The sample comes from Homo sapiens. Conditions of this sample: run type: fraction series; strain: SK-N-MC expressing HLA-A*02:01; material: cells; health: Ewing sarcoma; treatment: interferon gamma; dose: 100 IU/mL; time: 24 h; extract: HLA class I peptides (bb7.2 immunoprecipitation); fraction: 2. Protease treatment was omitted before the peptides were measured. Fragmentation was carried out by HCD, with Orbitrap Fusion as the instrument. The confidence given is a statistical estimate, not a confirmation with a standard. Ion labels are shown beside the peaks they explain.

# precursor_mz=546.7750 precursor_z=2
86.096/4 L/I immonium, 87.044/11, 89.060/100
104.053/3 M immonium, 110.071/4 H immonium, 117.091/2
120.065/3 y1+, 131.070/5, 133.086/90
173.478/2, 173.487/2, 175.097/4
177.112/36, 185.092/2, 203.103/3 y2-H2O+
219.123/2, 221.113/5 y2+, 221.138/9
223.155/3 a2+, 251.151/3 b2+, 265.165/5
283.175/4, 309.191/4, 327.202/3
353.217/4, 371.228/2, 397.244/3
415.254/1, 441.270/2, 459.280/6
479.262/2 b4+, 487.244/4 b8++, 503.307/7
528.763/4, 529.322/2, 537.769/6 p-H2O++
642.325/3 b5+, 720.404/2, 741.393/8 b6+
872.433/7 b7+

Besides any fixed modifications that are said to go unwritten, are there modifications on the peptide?
None.

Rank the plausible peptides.
1. HLLDYVMTT (confidence 0.99)

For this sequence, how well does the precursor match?
The calculated m/z is 546.7733, so the error is +3.0 ppm.

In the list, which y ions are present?
y1 and y2.